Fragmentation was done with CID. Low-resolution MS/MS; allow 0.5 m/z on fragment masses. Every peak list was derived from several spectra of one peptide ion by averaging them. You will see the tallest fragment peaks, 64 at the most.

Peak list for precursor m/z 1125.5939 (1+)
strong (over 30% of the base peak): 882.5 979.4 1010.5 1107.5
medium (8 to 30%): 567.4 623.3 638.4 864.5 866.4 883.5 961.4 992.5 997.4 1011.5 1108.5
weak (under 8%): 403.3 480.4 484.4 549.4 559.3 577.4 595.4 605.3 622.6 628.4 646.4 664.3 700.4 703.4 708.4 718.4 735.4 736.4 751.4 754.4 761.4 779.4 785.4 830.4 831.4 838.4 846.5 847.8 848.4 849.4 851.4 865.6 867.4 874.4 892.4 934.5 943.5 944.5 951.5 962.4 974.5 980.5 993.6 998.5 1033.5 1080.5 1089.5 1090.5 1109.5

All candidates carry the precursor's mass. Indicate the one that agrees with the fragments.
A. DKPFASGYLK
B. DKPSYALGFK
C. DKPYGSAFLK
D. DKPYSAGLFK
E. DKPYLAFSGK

DKPFASGYLK, choice A.

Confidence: near certain
Explained peaks: y5 = 567.4 | y6 +A = 638.4 | y8 +PF = 882.5 | y9 +K = 1010.5 | b8 = 866.4 | b9 +L = 979.4 | y8-H2O = 864.5 | y9-H2O = 992.5 | b9-H2O = 961.4 | prec-H2O = 1107.5 | y8-H2O M+1 = 865.6 | b8 M+1 = 867.4 | y8 M+1 = 883.5 | b9-H2O M+1 = 962.4 | b9 M+1 = 980.5 | y9-H2O M+1 = 993.6 | y9 M+1 = 1011.5